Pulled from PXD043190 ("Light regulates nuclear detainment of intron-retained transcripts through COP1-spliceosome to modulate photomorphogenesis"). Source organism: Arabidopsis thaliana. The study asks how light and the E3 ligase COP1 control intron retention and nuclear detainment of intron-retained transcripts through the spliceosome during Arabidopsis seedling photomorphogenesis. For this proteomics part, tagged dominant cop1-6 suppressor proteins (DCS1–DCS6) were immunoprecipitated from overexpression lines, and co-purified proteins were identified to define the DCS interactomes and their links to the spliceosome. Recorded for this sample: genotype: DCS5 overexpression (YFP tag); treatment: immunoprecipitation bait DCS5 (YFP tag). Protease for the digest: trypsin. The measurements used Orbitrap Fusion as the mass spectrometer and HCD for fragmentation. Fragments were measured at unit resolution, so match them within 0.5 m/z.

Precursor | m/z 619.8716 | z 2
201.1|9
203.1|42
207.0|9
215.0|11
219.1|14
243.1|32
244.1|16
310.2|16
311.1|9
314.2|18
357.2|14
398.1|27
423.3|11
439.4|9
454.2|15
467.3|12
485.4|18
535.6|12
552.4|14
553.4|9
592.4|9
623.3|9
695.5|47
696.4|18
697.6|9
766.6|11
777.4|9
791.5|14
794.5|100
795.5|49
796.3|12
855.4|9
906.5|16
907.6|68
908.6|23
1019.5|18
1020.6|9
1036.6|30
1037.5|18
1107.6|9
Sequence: KDQLPLVLEAL
Confidence: very strong
Mods: none; Theoretical neutral mass: 1237.7282 Da; Precursor mass error: +0.4 ppm; Share of listed intensity explained: 61%; Cleavages seen: 6 of 10; Neutral mass: 1237.729 Da; Peptide ends: one end was not made by the enzyme; Residues the ladder does not order: K1-L4, P5-L6
Identified fragments:
201.1|9 = none
203.1|42 = y(2)
207.0|9 = none
215.0|11 = none
219.1|14 = none
243.1|32 = none
244.1|16 = none
310.2|16 = none
311.1|9 = none
314.2|18 = y(3)-H2O
357.2|14 = none
398.1|27 = none
423.3|11 = none
439.4|9 = none
454.2|15 = none
467.3|12 = b(4)-H2O
485.4|18 = b(4)
535.6|12 = none
552.4|14 = none
553.4|9 = none
592.4|9 = none
623.3|9 = none
695.5|47 = b(6)
696.4|18 = b(6) isotope
697.6|9 = none
766.6|11 = none
777.4|9 = b(7)-NH3
791.5|14 = none
794.5|100 = b(7)
795.5|49 = b(7) isotope
796.3|12 = none
855.4|9 = none
906.5|16 = none
907.6|68 = b(8)
908.6|23 = b(8) isotope
1019.5|18 = b(9)-NH3
1020.6|9 = b(9)-NH3 isotope
1036.6|30 = b(9)
1037.5|18 = b(9) isotope
1107.6|9 = b(10)